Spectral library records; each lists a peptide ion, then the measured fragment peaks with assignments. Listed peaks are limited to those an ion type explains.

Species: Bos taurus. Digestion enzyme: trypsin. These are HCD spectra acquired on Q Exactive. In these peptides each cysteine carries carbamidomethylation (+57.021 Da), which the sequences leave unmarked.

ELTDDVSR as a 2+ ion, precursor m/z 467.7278
(692.321, 1000) y(6); (215.139, 747) a(2); (591.270, 675) y(5); (476.247, 667) y(4); (262.151, 477) y(2); (361.219, 375) y(3); (175.119, 299) y(1); (326.171, 155) b(3)-H2O;
(217.083, 151) internal TD; (332.108, 126) internal TDD; (346.665, 107) y(6)²⁺; (225.122, 107) b(2)-H2O; (243.135, 104) b(2); (674.313, 91) y(6)-H2O; (189.087, 87) internal TD-CO; (230.114, 84) y(4)-NH3²⁺;
(573.267, 75) y(5)-H2O; (158.093, 72) y(1)-NH3; (245.124, 61) y(2)-NH3; (199.072, 44) internal TD-H2O; (337.659, 42) y(6)-H2O²⁺
Probability correct: 0.99

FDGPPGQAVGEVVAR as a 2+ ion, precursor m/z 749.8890
(590.327, 1000) y(12)²⁺; (1082.597, 923) y(11); (630.359, 491) y(6); (800.460, 476) y(8); (618.835, 323) y(13)²⁺; (985.546, 303) y(10); (729.426, 294) y(7); (320.123, 161) b(3);
(257.125, 138) internal GQA; (928.516, 134) y(9); (246.156, 128) y(2); (175.119, 119) y(1); (444.293, 119) y(4); (613.326, 92) y(6)-NH3; (1038.457, 86) b(11)-NH3; (345.222, 79) y(3);
(263.102, 78) b(2); (541.794, 74) y(11)²⁺
Probability correct: 0.99

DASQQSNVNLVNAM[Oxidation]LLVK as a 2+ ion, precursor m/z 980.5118
(1130.658, 1000) y(10); (804.466, 612) y(7); (903.535, 482) y(8); (830.364, 338) b(8); (187.072, 325) b(2); (147.113, 283) y(1); (1016.617, 275) y(9); (216.098, 273) internal SQ;
(1229.732, 250) y(11); (1343.774, 244) y(12); (530.220, 243) b(5); (246.182, 223) y(2); (1366.798, 210) y(13)-CH4SO; (1066.663, 195) y(10)-CH4SO; (359.265, 185) y(3); (690.423, 169) y(6);
(839.539, 163) y(8)-CH4SO; (384.151, 163) b(4)-H2O; (472.346, 162) y(4); (402.163, 160) b(4); (257.126, 138) internal QQ; (813.343, 138) b(8)-NH3; (1057.488, 135) b(10); (1558.869, 125) y(14);
(344.158, 115) internal SQQ; (619.387, 107) y(5); (159.077, 102) a(2); (256.092, 95) b(3)-H2O; (740.465, 91) y(7)-CH4SO; (600.222, 86) b(6)-NH3; (731.295, 86) b(7); (274.102, 78) b(3);
(198.087, 73) internal SQ-H2O
Probability correct: 0.99